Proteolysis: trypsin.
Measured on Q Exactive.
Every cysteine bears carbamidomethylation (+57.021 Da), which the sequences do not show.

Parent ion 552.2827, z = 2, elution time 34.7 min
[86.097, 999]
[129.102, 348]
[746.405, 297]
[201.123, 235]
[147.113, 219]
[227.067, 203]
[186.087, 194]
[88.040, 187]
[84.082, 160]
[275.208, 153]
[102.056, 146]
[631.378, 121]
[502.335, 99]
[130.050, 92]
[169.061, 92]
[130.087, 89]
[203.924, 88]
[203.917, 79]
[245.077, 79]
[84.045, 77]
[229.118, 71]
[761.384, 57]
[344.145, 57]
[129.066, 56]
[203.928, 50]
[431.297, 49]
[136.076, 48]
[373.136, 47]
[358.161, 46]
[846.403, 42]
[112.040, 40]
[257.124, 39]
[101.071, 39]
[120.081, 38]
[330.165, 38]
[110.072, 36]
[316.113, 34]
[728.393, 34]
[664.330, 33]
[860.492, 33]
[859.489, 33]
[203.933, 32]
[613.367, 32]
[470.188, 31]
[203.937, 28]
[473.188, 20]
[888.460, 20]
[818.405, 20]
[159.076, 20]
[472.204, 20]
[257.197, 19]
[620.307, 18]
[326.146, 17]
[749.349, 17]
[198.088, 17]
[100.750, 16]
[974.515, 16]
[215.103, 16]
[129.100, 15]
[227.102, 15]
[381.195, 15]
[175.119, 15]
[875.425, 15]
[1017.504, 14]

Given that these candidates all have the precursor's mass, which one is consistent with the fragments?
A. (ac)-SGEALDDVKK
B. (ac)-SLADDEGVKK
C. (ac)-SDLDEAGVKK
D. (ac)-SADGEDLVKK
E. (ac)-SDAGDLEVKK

Answer: C, (ac)-SDLDEAGVKK.

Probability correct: 0.99
Peak identities: 84.045 imm E-H2O | 84.082 imm K-NH3 | 86.097 imm L/I | 88.040 imm D | 101.071 AG-CO internal | 102.056 a(1) | 129.066 AG internal | 129.102 y(1)-H2O | 130.050 b(1) | 130.087 y(1)-NH3 | 147.113 y(1) | 201.123 DL-CO internal | 227.067 b(2)-H2O | 229.118 DL internal | 245.077 b(2) | 257.197 y(2)-H2O | 275.208 y(2) | 316.113 DEA internal | 330.165 a(3) | 344.145 DLD internal | 358.161 b(3) | 373.136 DEAG internal | 431.297 y(4) | 473.188 b(4) | 502.335 y(5) | 613.367 y(6)-H2O | 631.378 y(6) | 728.393 y(7)-H2O | 746.405 y(7) | 859.489 y(8) | 860.492 y(8) M+1 | 974.515 y(9)